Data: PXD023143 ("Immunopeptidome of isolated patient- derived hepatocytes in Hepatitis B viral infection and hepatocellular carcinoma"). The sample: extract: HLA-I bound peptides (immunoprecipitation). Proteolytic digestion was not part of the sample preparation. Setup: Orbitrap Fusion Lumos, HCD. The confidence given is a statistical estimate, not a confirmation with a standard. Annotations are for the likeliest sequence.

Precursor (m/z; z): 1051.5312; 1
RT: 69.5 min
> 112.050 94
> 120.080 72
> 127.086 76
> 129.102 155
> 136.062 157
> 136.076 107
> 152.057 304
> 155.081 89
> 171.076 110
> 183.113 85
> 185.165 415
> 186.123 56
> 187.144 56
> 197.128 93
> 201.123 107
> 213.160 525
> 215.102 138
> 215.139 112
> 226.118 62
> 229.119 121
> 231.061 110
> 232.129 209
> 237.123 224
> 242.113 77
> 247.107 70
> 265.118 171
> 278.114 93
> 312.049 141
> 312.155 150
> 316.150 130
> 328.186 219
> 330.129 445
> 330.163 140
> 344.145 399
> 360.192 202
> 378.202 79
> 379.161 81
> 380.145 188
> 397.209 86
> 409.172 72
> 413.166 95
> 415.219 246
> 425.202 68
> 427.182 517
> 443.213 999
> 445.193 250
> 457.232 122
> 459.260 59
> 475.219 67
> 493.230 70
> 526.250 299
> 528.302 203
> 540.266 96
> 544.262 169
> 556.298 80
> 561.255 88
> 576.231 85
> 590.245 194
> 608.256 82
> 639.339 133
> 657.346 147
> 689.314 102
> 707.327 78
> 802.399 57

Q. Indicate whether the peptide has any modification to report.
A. None.

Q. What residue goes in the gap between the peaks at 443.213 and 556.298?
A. Observed 113.085, residue mass 113.084, matched to leucine or isoleucine (L/I).

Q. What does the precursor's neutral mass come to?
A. Computed: 1050.524 Da. Method: (m/z − 1.00728) × 1.

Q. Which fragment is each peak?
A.
y2 +NV: 232.129
b2 +IV: 213.160
b3 +D: 328.186
b4 +D: 443.213
b5 +I: 556.298
b6 +T: 657.346
y6-NH3: 707.327
b4-H2O: 425.202
b6-H2O: 639.339
b7-H2O: 802.399
a2: 185.165
a4: 415.219
a5: 528.302
internal DIT-H2O: 312.155
internal VDD: 330.129
internal DIT: 330.163
internal DDI: 344.145
internal ITY-H2O: 360.192
internal ITY: 378.202
internal TYN: 379.161
internal DDIT: 445.193
internal DITY: 493.230
immonium Y: 136.076

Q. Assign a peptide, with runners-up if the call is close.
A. IVDDITYNV
P(correct): 0.99
Alternative assignments: none

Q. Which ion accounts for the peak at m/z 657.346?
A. m/z 657.346 corresponds to b6, i.e. the first 6 residues (IVDDIT), charge 1+.

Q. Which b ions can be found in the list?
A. b2, b3, b4, b5 and b6.

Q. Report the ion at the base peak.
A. Ion: b4. m/z: 443.213. Corresponds to the first 4 residues (IVDD), charge 1+.